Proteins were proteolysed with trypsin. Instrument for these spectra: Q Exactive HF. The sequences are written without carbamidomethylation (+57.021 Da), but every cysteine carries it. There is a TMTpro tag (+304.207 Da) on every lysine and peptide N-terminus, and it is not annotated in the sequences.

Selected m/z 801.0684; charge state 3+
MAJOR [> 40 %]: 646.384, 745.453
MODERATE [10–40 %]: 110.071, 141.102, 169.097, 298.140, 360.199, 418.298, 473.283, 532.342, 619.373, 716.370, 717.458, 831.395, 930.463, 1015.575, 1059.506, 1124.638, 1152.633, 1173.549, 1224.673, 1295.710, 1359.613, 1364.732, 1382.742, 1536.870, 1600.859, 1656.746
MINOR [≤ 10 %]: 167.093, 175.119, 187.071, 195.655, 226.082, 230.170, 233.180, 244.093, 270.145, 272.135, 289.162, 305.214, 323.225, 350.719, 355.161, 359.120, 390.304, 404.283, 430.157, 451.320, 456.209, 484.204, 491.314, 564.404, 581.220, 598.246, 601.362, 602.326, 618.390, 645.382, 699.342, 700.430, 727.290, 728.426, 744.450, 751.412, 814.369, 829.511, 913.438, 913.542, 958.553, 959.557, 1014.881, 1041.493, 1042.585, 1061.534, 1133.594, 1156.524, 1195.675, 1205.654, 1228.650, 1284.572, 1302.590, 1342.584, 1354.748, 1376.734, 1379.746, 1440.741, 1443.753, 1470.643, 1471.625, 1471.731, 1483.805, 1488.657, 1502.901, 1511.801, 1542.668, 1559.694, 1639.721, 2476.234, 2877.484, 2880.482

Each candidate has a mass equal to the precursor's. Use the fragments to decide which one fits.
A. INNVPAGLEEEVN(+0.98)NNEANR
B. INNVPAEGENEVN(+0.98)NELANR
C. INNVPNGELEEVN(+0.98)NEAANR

The answer is B.

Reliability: confident
Peak labels: [(141.102, "int. PA-28"), (169.097, "int. PA"), (175.119, "y1"), (187.071, "int. EG"), (226.082, "int. EN-18"), (244.093, "int. EN"), (272.135, "y2-17"), (289.162, "y2"), (298.140, "int. PAE"), (305.214, "intact tag"), (355.161, "int. PAEG"), (359.120, "int. N(+0.98)NE"), (360.199, "y3"), (390.304, "a1"), (418.298, "b1"), (430.157, "int. EGEN"), (473.283, "y4"), (484.204, "int. PAEGE"), (532.342, "b2"), (598.246, "int. PAEGEN"), (602.326, "y5"), (618.390, "a3"), (646.384, "b3"), (699.342, "y6-17"), (716.370, "y6"), (717.458, "a4"), (728.426, "b4-17"), (745.453, "b4"), (814.369, "y7-17"), (831.395, "y7"), (913.438, "y8-17"), (913.542, "b6"), (930.463, "y8"), (1041.493, "y9-18"), (1042.585, "b7"), (1059.506, "y9"), (1156.524, "y10-17"), (1173.549, "y10"), (1228.650, "b9"), (1284.572, "y11-18"), (1302.590, "y11"), (1342.584, "y12-17"), (1359.613, "y12"), (1470.643, "y13-18"), (1471.625, "y13-17"), (1471.731, "b11"), (1488.657, "y13"), (1542.668, "y14-17"), (1559.694, "y14"), (1639.721, "y15-17"), (1656.746, "y15")]